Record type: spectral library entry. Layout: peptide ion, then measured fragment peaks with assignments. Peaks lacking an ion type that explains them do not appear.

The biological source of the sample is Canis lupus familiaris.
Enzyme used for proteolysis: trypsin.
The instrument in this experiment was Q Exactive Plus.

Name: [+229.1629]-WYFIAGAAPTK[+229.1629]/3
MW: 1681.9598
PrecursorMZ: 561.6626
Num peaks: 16
120.08 100 imm. F
136.08 27 imm. Y
159.09 5 imm. W
199.11 2 internal PT
200.10 3 internal AGA
230.17 44 whole tag
287.69 9 y3++
376.28 31 y1+
416.25 5 b1+
477.32 12 y2+
574.38 23 y3+
579.31 13 b2+
645.42 3 y4+
726.38 24 b3+
839.46 12 b4+
967.53 7 b6+
Conf.: almost certain

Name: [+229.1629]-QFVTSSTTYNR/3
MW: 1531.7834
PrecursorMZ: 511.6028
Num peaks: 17
120.08 39 imm. F
136.08 36 imm. Y
158.09 7 y1-NH3+
175.12 22 y1+
230.17 100 whole tag
272.14 9 y2-NH3+
289.16 6 y2+
330.23 11 a1+
358.23 64 b1+
452.23 12 y3+
477.30 13 a2+
505.30 59 b2+
604.37 18 b3+
654.32 10 y5+
687.40 11 b4-H2O+
741.35 7 y6+
828.38 8 y7+
Conf.: almost certain